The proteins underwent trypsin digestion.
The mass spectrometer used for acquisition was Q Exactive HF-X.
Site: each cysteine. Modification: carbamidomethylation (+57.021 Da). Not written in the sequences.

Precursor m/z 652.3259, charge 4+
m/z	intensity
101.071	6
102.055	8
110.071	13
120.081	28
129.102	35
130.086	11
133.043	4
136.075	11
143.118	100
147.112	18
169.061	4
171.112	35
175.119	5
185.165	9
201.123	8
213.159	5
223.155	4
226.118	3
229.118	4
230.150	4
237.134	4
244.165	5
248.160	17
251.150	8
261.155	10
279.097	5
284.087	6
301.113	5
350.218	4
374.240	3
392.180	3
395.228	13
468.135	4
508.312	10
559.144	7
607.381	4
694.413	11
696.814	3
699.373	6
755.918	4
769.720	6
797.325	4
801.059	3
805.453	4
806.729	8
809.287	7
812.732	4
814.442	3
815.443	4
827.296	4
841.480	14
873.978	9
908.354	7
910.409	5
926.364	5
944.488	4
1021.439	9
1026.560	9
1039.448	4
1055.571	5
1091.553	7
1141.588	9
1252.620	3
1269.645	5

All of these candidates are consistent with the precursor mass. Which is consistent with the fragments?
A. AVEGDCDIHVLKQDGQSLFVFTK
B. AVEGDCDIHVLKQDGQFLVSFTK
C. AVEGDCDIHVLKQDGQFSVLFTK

Answer: C, AVEGDCDIHVLKQDGQFSVLFTK.

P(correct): 99%
Identified fragments: y1 +K 147.112 | y2 +T 248.160 | y3 +F 395.228 | y4 +L 508.312 | y5 +V 607.381 | y6 +S 694.413 | y7 +F 841.480 | y9 +GQ 1026.560 | y10 +D 1141.588 | y11 +Q 1269.645 | y12^2+ +K 699.373 | y13^2+ +L 755.918 | y14^2+ +V 805.453 | y15^2+ +H 873.978 | y20^3+ 769.720 | y21^3+ +E 812.732 | b2 +AV 171.112 | y1-18 129.102 | y1-17 130.086 | y2-18 230.150 | y11-17 1252.620 | a2 143.118 | internal-VL-28 185.165 | internal-VE-28 201.123 | internal-VL 213.159 | internal-IH-28 223.155 | internal-VE 229.118 | internal-HV 237.134 | internal-IH 251.150 | internal-QDG 301.113 | internal-IHV 350.218 | immonium Q 101.071 | immonium E 102.055 | immonium H 110.071 | immonium F 120.081 | immonium C(cam) 133.043